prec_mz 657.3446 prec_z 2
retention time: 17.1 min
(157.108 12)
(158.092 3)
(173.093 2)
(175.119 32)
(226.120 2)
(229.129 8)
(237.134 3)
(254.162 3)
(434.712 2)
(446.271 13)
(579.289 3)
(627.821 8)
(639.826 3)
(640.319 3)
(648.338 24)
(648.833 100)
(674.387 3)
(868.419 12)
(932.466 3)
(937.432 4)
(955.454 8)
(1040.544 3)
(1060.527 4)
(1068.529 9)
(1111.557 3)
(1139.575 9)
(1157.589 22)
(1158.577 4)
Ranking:
* RPQEEVESIAR | 0.99
Mods: none
Formula: C54H92N18O20
Precursor mass error: +0.9 ppm
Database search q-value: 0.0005
Residues the ladder does not order: V6-E7
Peak assignments:
- y1-H2O, 157.108
- y1-NH3, 158.092
- y1, 175.119
- int PQ, 226.120
- y2-NH3, 229.129
- b2-NH3, 237.134
- b2, 254.162
- b7++, 434.712
- y4, 446.271
- y10++, 579.289
- precursor-H2O++, 648.338
- precursor-NH3++, 648.833
- y6, 674.387
- b7, 868.419
- y8, 932.466
- b8-H2O, 937.432
- b8, 955.454
- a9, 1040.544
- y9, 1060.527
- b9, 1068.529
- b10, 1139.575
- y10, 1157.589

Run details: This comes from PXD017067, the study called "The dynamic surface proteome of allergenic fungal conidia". The sample: material: resting conidia. The peptides come from proteins digested with trypsin. Spectrometer: Q Exactive.